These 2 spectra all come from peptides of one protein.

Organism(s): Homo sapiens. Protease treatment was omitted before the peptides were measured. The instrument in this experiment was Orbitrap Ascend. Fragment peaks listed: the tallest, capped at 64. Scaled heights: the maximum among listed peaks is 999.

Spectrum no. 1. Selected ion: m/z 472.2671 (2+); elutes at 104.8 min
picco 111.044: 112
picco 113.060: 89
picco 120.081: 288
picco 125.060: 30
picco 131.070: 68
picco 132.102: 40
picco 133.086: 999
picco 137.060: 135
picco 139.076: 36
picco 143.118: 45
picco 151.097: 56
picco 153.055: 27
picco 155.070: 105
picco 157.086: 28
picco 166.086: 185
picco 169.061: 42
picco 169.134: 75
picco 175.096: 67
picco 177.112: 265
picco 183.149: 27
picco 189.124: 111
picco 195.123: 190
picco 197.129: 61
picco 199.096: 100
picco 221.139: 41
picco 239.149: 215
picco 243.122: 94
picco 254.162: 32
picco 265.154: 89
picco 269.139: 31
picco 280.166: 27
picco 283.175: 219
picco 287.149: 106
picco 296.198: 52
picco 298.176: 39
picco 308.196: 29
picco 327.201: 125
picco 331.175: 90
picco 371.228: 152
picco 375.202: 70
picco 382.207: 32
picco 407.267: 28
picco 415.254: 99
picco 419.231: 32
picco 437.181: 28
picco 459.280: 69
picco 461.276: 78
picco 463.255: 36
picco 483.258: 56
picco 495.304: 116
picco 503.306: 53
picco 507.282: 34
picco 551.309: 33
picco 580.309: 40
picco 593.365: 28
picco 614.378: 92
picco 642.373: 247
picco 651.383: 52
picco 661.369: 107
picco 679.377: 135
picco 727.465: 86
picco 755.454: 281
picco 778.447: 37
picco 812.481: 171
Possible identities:
#1 GQSPLPVVF	0.98
Fragment ions:
120.08 → immonium F
166.09 → y1+
679.38 → b7+
661.37 → b7-H2O+
265.15 → y2+
461.28 → y4+
483.26 → b5+
651.38 → a7+
169.06 → b2-NH3+
580.31 → b6+
778.45 → b8+

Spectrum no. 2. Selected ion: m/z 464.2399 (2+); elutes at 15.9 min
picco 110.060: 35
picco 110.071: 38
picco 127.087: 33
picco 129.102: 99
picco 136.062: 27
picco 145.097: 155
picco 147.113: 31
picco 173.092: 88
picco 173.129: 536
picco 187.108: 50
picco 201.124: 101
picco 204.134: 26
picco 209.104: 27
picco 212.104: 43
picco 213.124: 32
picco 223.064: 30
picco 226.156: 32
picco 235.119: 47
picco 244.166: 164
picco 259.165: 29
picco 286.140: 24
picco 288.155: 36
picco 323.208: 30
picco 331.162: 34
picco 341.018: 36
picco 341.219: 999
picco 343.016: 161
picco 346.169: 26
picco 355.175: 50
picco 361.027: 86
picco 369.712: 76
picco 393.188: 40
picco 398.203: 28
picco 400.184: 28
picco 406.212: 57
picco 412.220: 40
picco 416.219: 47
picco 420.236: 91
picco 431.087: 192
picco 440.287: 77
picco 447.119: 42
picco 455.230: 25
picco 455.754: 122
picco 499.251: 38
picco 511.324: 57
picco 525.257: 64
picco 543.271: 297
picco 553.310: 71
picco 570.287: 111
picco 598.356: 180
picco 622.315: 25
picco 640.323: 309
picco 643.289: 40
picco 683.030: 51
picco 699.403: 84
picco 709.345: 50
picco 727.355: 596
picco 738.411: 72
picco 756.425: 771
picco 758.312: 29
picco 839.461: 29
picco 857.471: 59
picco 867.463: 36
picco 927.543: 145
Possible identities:
#1 TVSPHAMGK	0.99
Fragment ions:
727.36 → y7+
173.13 → a2+
640.32 → y6+
543.27 → y5+
201.12 → b2+
129.10 → y1-H2O+
406.21 → y4+
187.11 → y2-NH3+
355.18 → y7-H2O++
709.35 → y7-H2O+
393.19 → internal-SPHA
110.07 → immonium H
288.16 → b3+
147.11 → y1+
204.13 → y2+
455.23 → p-H2O++

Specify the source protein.
Protein NYNRIN (NYNRIN, Q9P2P1).